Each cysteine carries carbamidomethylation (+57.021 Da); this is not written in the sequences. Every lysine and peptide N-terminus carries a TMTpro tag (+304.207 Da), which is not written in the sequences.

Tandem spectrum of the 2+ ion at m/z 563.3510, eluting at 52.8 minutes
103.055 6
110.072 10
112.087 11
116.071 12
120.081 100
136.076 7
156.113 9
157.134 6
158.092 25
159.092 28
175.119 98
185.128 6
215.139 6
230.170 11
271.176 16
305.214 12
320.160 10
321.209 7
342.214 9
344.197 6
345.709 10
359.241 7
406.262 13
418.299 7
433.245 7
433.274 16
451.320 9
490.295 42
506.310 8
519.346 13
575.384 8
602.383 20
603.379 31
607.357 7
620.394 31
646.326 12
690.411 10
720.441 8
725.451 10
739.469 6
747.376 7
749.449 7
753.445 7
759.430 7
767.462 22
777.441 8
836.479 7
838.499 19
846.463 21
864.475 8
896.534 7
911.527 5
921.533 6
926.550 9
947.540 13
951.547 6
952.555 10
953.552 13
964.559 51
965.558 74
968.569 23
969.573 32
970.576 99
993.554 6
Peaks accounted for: 112.09 Imm-R-NH3, 120.08 Imm-F, 158.09 y1-NH3, 175.12 y1, 271.18 y2-NH3, 305.21 cleaved tag, 320.16 int TFA, 342.21 y3-NH3, 359.24 y3, 406.26 b1, 433.25 int LTFA, 506.31 y4, 519.35 b2, 602.38 b3-H2O, 607.36 y5, 620.39 b3, 720.44 y6, 739.47 a4, 749.45 b4-H2O, 767.46 b4, 838.50 b5
Possible identities: {"TLTFALR": "very strong, 99%"}
Modifications: only the fixed ones
Calculated monoisotopic mass: 1124.6878 Da
Matched intensity: 40%
Backbone bonds with an ion: 6 of 6
Protein match: m7GpppX diphosphatase (DCPS, Q96C86)
Position in protein: 316-322
Protein's organism: Homo sapiens
Observed mass: 1124.687 Da
Order taken from the database: none

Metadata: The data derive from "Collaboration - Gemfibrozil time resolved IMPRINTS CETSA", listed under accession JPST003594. The sample was obtained from Homo sapiens. Conditions of this sample: strain: PC3; fraction: 18. Proteolysis was carried out with trypsin. The instrument in this experiment was Q Exactive; ions were fragmented by HCD.